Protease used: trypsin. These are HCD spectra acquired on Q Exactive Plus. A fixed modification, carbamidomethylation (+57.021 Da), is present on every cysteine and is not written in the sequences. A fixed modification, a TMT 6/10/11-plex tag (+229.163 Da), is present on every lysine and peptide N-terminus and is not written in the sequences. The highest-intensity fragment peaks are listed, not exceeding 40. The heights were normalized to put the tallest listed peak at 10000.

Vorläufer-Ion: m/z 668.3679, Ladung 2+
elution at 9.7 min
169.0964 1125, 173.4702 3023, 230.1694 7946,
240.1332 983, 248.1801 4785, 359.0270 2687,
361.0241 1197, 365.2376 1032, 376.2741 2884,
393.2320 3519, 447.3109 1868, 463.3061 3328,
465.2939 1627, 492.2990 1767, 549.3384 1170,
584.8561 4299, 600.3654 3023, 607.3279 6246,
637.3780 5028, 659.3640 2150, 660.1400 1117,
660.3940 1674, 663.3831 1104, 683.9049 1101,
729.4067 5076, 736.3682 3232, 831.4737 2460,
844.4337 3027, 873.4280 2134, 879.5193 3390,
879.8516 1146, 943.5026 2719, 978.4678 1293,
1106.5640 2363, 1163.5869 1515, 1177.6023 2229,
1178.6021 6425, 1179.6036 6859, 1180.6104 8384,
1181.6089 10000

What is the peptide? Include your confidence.
YVDEHSK
How sure: confident, 99%

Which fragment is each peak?
230.1694 → whole tag
607.3279 → b3
729.4067 → y4
393.2320 → b1
463.3061 → y2
736.3682 → b4
844.4337 → y5
600.3654 → y3
376.2741 → y1
943.5026 → y6
659.3640 → prec-H2O++
873.4280 → b5
492.2990 → b2
365.2376 → a1